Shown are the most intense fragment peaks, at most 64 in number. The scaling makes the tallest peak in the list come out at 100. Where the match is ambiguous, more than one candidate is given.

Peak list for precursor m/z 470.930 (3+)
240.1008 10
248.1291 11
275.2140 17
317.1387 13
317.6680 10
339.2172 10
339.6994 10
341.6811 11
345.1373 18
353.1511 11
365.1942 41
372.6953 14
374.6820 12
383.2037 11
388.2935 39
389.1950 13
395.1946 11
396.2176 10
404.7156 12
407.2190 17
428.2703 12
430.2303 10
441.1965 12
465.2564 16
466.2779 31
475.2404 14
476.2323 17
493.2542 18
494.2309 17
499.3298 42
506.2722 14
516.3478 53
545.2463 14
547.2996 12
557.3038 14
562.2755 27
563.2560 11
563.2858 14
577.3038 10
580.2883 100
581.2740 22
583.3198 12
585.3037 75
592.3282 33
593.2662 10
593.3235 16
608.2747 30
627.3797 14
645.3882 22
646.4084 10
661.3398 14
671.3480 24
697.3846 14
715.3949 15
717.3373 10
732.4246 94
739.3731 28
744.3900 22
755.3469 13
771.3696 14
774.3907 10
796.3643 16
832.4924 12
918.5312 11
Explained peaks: 580.2883 b5, 732.4246 y6, 516.3478 y4, 499.3298 y4-NH3, 365.1942 b3, 388.2935 y3, 592.3282 y10++, 562.2755 b5-H2O, 645.3882 y5, 493.2542 b4, 476.2323 b4-NH3, 465.2564 precursor-NH3+++, 715.3949 y6-NH3, 627.3797 y5-H2O, 475.2404 b4-H2O, 661.3398 b6-H2O, 583.3198 y10-H2O++, 563.2560 b5-NH3, 918.5312 y8
Call: NIHQSVSEQIKK
Assignment confidence: 99%
Mods: none
Formula: C60H103N19O20
Calculated mass: 1409.7627 Da
Explained intensity: 46%
Bond coverage: 8 of 11
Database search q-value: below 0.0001
Source protein: Calcium/calmodulin-dependent protein kinase type 1 (CAMK1, Q14012)
Protein's organism: Homo sapiens

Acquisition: The biological source of the sample is Homo sapiens. Sample conditions: material: cerebral cortex; clinical group: chronic traumatic encephalopathy; extract: sarkosyl-insoluble fraction. Proteolytic enzyme: trypsin. Instrument of acquisition: timsTOF Pro.